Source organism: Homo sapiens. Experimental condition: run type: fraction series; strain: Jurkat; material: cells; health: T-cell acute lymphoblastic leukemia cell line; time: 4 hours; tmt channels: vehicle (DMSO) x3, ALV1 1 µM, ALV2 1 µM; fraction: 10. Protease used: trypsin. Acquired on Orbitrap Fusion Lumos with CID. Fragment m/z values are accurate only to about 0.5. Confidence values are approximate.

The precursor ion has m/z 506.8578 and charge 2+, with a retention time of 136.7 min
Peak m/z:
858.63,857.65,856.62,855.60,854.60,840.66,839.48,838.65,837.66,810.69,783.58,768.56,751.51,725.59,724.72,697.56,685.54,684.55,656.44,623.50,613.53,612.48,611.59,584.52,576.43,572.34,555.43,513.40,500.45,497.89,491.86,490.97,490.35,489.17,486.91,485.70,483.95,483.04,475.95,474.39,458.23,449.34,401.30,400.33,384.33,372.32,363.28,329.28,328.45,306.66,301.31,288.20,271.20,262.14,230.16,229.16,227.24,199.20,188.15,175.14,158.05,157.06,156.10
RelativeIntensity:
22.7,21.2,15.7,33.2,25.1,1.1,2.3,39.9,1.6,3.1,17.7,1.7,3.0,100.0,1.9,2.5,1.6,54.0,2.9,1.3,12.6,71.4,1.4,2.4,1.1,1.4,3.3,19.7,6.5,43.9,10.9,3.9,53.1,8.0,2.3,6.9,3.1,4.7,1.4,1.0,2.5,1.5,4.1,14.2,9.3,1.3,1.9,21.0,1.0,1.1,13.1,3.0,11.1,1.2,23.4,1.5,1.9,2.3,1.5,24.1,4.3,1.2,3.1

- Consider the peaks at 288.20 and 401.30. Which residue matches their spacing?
  Gap 113.10: leucine or isoleucine (L/I), residue mass 113.08.

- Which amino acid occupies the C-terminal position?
  The residue is arginine (R).

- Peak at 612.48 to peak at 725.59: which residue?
  Spacing 113.11 -> leucine or isoleucine (L/I), residue mass 113.08.

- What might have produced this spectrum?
  [TMT6plex]-VALVLLR (confident)

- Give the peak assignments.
  158.05 y1-17, 175.14 y1, 271.20 y2-17, 288.20 y2, 301.31 a1, 329.28 b1, 384.33 y3-17, 400.33 b2, 401.30 y3, 497.89 prec-18(2+), 500.45 y4, 513.40 b3, 584.52 a4, 612.48 b4, 613.53 y5, 684.55 y6, 685.54 y6 M+1, 697.56 a5, 725.59 b5, 810.69 a6, 838.65 b6, 839.48 b6 M+1

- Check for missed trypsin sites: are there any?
  None.

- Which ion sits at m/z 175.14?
  The annotation at m/z 175.14 is y1, which stands for the last residue (R), charge 1+.